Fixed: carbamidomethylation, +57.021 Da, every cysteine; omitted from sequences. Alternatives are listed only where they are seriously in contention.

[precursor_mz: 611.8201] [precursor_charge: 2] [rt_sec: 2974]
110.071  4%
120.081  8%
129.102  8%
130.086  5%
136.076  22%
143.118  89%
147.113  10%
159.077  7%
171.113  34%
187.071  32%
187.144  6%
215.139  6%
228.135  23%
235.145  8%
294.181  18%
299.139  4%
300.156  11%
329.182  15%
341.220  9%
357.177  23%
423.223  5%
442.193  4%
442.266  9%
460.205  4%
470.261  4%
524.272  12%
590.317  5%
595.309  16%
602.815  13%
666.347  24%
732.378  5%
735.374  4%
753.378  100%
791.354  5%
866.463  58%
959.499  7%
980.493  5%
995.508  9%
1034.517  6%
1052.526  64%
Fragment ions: 147.113 -> y1 | 294.181 -> y2 | 423.223 -> y3 | 524.272 -> y4 | 595.309 -> y5 | 666.347 -> y6 | 753.378 -> y7 | 866.463 -> y8 | 995.508 -> y9 | 1052.526 -> y10 | 171.113 -> b2 | 228.135 -> b3 | 357.177 -> b4 | 470.261 -> b5 | 129.102 -> y1-H2O | 130.086 -> y1-NH3 | 735.374 -> y7-H2O | 1034.517 -> y10-H2O | 143.118 -> a2 | 329.182 -> a4 | 442.266 -> a5 | 602.815 -> precursor-H2O++ | 159.077 -> SA internal | 187.071 -> GE internal | 300.156 -> LGE internal | 120.081 -> immonium F
Peptide call: GLGEISAATEFK
Estimated confidence: 99%
Next best: none in contention
Mods: none; Calculated monoisotopic mass: 1221.6241 Da; Error: +1.2 ppm; Explained intensity: 87%; Observed mass: 1221.626 Da

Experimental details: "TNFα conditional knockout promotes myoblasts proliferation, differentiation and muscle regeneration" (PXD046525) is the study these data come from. Species of origin: Mus musculus. Recorded for this sample: material: primary myoblasts; genotype: floxed control (Tnf flox); time: 2 days differentiation; extract: nuclear protein fraction. Proteolytic enzyme: trypsin. The mass spectrometer used was Orbitrap Exploris 480, with HCD as the fragmentation method.